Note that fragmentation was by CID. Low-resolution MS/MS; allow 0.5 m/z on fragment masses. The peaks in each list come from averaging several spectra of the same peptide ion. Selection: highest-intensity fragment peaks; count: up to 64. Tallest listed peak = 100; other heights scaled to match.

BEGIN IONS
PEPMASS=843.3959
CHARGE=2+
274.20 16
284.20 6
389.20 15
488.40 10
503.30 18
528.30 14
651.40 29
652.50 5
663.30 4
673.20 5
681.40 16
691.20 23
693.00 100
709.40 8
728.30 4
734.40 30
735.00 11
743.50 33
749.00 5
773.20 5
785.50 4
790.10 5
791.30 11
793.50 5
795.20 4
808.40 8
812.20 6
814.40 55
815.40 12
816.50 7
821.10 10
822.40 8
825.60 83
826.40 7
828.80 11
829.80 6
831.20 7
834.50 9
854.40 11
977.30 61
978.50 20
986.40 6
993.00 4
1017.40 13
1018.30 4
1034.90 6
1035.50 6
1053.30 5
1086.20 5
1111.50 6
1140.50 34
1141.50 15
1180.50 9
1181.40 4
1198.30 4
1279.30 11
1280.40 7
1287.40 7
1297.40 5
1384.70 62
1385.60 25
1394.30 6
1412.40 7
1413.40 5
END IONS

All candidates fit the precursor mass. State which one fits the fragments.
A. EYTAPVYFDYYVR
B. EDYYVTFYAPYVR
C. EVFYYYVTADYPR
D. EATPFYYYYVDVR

Option: D; peptide: EATPFYYYYVDVR. Per candidate, the matched b and y ions number 3 for A, 2 for B, 1 for C and 16 for D.

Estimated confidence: secure, 99%
Assignments:
ion	m/z
y2+	274.20
b3-H2O+	284.20
y3+	389.20
y4+	488.40
b5-H2O+	528.30
y5+	651.40
y5+ M+1	652.50
y10++	693.00
b6+	709.40
y11-H2O++	734.40
y11++	743.50
y6+	814.40
y6+ M+1	815.40
parent-H2O++	834.50
b7-H2O+	854.40
y7+	977.30
b8-H2O+	1017.40
b8-H2O+ M+1	1018.30
b8+	1035.50
y8+	1140.50
y8+ M+1	1141.50
b9-H2O+	1180.50
b9-H2O+ M+1	1181.40
y10+	1384.70
y10+ M+1	1385.60